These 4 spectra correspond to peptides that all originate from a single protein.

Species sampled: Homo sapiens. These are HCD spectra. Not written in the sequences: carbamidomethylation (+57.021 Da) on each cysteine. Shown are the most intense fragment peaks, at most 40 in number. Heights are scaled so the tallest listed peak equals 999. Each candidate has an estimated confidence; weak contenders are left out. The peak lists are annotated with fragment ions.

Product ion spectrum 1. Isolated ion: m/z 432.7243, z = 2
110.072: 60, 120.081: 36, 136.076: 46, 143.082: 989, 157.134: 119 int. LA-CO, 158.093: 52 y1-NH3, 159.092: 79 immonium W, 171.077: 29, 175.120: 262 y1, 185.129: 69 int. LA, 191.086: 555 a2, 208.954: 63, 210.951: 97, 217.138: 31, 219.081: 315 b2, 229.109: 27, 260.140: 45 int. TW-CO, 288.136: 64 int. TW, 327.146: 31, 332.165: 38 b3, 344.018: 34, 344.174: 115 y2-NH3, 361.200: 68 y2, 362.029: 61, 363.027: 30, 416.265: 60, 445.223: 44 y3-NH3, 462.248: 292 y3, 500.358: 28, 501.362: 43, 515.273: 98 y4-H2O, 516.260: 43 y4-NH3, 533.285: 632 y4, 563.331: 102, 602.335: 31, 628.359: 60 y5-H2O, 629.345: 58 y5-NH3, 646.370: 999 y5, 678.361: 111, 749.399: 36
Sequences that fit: {"SMLATWR": 0.99}

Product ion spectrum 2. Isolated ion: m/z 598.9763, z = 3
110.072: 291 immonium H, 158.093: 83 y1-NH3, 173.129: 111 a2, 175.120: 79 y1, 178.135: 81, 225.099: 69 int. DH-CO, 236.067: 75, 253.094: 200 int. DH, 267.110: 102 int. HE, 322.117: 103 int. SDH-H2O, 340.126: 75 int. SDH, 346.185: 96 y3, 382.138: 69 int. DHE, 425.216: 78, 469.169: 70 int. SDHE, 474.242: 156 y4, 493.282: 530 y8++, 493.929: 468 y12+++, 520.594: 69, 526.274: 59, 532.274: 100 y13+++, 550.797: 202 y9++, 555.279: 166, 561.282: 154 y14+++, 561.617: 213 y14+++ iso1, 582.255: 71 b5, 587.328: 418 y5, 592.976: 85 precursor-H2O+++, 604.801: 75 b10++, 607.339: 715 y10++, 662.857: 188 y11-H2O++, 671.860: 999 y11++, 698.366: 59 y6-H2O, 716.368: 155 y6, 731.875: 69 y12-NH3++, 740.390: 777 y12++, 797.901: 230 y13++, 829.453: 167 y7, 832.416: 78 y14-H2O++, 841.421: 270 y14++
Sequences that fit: {"LSDHEIDRLELQNGR": 0.99}

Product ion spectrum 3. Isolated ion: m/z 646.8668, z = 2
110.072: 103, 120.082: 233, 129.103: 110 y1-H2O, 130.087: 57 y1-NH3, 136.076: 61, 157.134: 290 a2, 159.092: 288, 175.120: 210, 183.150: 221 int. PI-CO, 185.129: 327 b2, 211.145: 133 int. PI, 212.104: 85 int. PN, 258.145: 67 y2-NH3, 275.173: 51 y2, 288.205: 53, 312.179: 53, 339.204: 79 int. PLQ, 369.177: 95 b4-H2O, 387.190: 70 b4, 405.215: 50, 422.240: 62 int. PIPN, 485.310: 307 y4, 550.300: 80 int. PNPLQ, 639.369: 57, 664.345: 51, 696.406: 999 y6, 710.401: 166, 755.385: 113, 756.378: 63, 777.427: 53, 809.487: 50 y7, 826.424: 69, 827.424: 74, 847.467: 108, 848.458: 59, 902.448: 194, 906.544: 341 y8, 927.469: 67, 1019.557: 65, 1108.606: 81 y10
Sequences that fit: {"LASDPIPNPLQK": 0.99}

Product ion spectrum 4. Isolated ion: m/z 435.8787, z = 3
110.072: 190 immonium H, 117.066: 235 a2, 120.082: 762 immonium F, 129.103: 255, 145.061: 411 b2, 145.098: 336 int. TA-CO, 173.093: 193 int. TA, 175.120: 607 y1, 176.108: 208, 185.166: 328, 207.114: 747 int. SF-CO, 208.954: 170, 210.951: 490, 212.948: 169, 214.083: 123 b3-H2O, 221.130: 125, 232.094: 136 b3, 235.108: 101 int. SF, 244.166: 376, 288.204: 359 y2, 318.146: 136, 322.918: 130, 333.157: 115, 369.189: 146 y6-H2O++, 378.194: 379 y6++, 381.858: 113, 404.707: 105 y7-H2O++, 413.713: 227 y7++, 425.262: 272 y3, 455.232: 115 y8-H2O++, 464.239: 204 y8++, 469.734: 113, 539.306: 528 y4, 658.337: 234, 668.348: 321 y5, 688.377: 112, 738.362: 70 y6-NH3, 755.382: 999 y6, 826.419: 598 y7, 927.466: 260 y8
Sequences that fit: {"SGSFTASENHLR": 0.99}

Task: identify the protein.
Tumor necrosis factor receptor superfamily member 1A (TNFRSF1A, P19438).

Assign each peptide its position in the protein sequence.
SGSFTASENHLR (86-97), LASDPIPNPLQK (329-340), LSDHEIDRLELQNGR (380-394), SMLATWR (402-408).

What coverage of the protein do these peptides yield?
They cover 46 of 455 residues (10%).